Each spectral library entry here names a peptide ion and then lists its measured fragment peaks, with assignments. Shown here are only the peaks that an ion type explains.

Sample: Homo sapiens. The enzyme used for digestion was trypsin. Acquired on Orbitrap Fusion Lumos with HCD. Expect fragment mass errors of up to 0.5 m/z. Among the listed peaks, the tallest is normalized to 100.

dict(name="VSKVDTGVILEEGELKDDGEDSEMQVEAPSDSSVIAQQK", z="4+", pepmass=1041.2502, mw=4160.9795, ms2=[(258.10,10,"y2-NH3"),(385.22,9,"y3-H2O"),(386.20,13,"y3-NH3 or a4"),(387.18,15,"y7^2+"),(414.19,10,"b4"),(457.20,8,"y4-NH3"),(474.22,48,"y4"),(475.13,13,"y4 M+1"),(529.21,11,"b5"),(580.24,21,"y11^2+"),(587.36,27,"y5"),(588.30,12,"y5 M+1"),(686.28,16,"y6"),(768.38,8,"b8-H2O"),(773.51,11,"y7"),(786.41,25,"b8"),(787.55,14,"b8 M+1"),(860.44,13,"y8"),(899.48,27,"b9"),(900.49,18,"b9 M+1"),(975.54,9,"y9"),(1012.62,12,"b10"),(1057.51,9,"b20^2+"),(1062.51,12,"y10"),(1063.47,9,"y10 M+1"),(1115.49,7,"b21^2+"),(1159.56,100,"y11"),(1160.59,62,"y11 M+1"),(1223.51,24,"b23^2+"),(1230.60,16,"y12"),(1342.65,9,"y13-NH3"),(1353.60,9,"y25^2+"),(1359.60,18,"y13"),(1360.65,13,"y13 M+1")])
Confidence: 99%

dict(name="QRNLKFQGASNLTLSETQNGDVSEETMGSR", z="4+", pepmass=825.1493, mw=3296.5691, ms2=[(175.01,22,"y1"),(319.19,22,"y3"),(450.15,17,"y4"),(551.26,32,"y5"),(552.17,11,"y5 M+1"),(622.75,14,"b11^2+"),(662.31,19,"y6-H2O"),(679.62,13,"b12^2+"),(680.38,25,"y6"),(720.88,34,"b13-H2O^2+"),(768.69,17,"b21^3+"),(769.43,11,"b6-H2O"),(786.39,15,"b14^2+"),(809.47,18,"y7"),(829.88,14,"b15^2+"),(896.42,100,"y8"),(995.44,42,"y9"),(1110.44,11,"y10"),(1143.54,21,"b21-NH3^2+ or b21-H2O^2+"),(1167.53,18,"y11"),(1168.62,13,"y11 M+1"),(1281.56,27,"y12")])
Confidence: 99%

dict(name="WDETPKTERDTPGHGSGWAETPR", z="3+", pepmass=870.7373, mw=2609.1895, ms2=[(158.88,34,"Imm-W"),(355.26,24,"y3-H2O"),(573.16,28,"y5"),(626.27,45,"y12^2+"),(630.25,24,"b10^2+"),(676.88,20,"y13^2+"),(809.10,20,"y22^3+"),(816.46,28,"y7"),(876.97,19,"y16^2+"),(903.30,21,"y8"),(960.51,20,"y9"),(1040.05,100,"y19^2+"),(1091.02,23,"y20^2+"),(1155.16,19,"y21^2+"),(1212.45,41,"y22^2+")])
Confidence: 99%

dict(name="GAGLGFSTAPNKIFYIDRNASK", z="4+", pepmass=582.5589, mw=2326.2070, ms2=[(186.02,89,"b3"),(234.08,24,"y2"),(271.14,39,"a4"),(299.07,24,"b4"),(328.19,19,"a5"),(485.21,22,"b6-H2O"),(575.30,25,"y5"),(609.24,26,"y16^3+"),(678.30,21,"y11^2+"),(690.31,32,"y6"),(735.03,22,"y12^2+"),(783.41,72,"y13^2+"),(803.45,20,"y7"),(913.23,65,"y16^2+"),(966.48,72,"y8"),(1113.56,100,"y9"),(1114.56,61,"y9 M+1"),(1226.54,38,"y10"),(1227.70,22,"y10 M+1")])
Confidence: 99%